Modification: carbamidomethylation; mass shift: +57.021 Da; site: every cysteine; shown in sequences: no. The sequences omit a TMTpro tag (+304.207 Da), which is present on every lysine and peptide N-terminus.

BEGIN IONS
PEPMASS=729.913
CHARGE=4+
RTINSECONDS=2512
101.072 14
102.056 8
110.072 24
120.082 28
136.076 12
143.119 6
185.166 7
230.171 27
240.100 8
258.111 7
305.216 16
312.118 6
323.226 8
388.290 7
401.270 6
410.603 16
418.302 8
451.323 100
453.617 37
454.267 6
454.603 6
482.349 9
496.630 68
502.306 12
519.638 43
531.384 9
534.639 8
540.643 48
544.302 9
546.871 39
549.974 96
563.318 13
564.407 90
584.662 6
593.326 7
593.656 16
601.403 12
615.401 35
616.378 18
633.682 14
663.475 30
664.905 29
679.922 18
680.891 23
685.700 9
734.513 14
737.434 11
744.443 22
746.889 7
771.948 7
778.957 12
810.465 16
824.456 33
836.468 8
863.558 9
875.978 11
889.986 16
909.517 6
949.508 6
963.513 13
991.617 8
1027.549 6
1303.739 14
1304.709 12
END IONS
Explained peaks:
  451.323 y1
  564.407 y2
  663.475 y3
  734.513 y4
  863.558 y5
  991.617 y6
  418.302 b1
  531.384 b2
  482.349 b3²⁺
  546.871 b4²⁺
  615.401 b5²⁺
  410.603 b5³⁺
  679.922 b6²⁺
  453.617 b6³⁺
  744.443 b7²⁺
  496.630 b7³⁺
  824.456 b8²⁺
  549.974 b8³⁺
  889.986 b9²⁺
  593.656 b9³⁺
  963.513 b10²⁺
  1027.549 b11²⁺
  240.100 int. QE-H2O
  258.111 int. QE
  101.072 imm Q
  102.056 imm E
  110.072 imm H
  120.082 imm F
  305.216 tag ion
Best hit: IIKEHEECMFQEAVIK (0.99)
Modified residues: only the fixed ones
Monoisotopic mass: 2915.6071 Da
Intensity explained: 64%
Bonds covered: 15 of 15
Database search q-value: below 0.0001
Protein match: Protein EFR3 homolog B (Efr3b, Q6ZQ18)
Position in protein: 365-380
Protein's organism: Mus musculus
Precursor neutral mass: 2915.623 Da
Residues the ladder does not order: none

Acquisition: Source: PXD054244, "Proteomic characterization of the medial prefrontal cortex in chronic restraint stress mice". The material is from Mus musculus. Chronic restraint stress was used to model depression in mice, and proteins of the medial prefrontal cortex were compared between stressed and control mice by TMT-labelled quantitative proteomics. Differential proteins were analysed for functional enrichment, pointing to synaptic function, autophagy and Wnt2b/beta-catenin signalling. Experimental condition: material: medial prefrontal cortex. Enzymatic digestion was performed using trypsin. Which instrument? Orbitrap Fusion Lumos.